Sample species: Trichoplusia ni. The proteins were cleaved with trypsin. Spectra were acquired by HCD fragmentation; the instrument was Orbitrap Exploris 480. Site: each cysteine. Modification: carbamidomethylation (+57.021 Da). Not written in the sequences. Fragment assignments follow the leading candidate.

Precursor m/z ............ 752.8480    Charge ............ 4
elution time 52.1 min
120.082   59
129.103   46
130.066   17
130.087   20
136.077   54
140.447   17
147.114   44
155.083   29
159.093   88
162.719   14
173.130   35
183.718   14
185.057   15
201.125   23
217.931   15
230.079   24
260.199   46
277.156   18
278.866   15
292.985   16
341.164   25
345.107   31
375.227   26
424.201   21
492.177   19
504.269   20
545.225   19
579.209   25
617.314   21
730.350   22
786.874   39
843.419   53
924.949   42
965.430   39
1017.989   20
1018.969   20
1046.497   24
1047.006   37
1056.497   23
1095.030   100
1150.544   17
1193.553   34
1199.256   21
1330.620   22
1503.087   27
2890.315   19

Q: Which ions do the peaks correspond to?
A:
  147.114 y1 +K
  260.199 y2 +L
  375.227 y3 +D
  504.269 y4 +E
  1056.497 y9
  1193.553 y10 +H
  1330.620 y11 +H
  786.874 y13^2 +LE
  843.419 y14^2 +L
  924.949 y15^2 +Y
  1017.989 y16^2 +W
  1046.497 y17^2 +G
  1095.030 y18^2 +P
  730.350 y18^3
  201.125 b2 +LS
  545.225 b5 +DDN
  129.103 y1-18
  130.087 y1-17
  1150.544 y19-17^2
  173.130 a2
  155.083 internal-PG
  230.079 internal-DN
  277.156 internal-YL
  341.164 internal-PGW
  345.107 internal-DDN
  492.177 internal-DDNF
  617.314 internal-PGWYL
  120.082 F immonium
  136.077 Y immonium
  159.093 W immonium
  1047.006 y17^2 13C

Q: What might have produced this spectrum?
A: LSDDNFQPGWYLLEHHSNTSYEDLK (prob. 99%)

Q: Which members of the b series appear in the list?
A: b2 and b5.